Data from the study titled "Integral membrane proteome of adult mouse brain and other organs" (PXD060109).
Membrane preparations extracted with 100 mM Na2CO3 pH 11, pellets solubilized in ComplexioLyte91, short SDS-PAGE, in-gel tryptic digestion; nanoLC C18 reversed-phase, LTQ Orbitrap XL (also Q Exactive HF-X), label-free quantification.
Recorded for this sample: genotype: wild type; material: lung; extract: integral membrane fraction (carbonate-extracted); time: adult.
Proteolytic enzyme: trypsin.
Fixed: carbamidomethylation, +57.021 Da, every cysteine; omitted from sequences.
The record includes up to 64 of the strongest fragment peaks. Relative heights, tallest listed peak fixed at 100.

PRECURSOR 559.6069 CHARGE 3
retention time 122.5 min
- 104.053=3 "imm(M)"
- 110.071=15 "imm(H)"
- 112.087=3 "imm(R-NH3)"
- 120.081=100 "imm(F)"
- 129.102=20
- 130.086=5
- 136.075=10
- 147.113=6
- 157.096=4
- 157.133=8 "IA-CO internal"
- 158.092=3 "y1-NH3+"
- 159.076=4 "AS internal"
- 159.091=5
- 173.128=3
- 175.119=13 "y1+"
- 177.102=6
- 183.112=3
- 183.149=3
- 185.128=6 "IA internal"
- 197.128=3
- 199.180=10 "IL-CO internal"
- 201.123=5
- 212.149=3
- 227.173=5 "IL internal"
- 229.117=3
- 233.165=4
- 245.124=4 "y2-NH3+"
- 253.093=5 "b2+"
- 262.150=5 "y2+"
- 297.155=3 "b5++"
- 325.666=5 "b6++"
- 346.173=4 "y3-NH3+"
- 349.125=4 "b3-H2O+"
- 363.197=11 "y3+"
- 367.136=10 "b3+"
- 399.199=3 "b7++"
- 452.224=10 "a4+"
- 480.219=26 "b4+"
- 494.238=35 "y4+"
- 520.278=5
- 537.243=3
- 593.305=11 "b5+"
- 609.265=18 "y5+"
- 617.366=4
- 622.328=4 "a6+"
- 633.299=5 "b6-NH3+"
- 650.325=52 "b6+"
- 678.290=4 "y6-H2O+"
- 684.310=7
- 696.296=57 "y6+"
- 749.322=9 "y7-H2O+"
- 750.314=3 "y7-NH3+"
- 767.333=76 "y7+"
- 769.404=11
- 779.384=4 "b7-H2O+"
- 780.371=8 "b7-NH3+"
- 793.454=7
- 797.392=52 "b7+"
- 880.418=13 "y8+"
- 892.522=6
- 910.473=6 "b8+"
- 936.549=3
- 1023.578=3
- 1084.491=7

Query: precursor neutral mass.
A neutral mass of 1675.799 Da follows from (m/z − 1.00728) × 3.

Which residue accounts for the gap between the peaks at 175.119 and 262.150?
Subtraction gives 87.031, which matches the residue mass of serine (S) (87.032).

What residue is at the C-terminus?
Arginine, i.e. R.

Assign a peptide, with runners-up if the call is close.
  HDNILGFIASDMTSR | 99%

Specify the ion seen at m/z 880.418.
It is y8+ at m/z 880.418: the last 8 residues (IASDMTSR), charge 1+.

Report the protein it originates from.
Activin receptor type-1-like (Acvrl1, Q61288), residues 252 to 266.

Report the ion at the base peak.
Identity of m/z 120.081: imm(F) - the immonium ion of phenylalanine.

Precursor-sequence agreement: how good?
The mass error is 0.0 ppm, as the calculated m/z is 559.6069.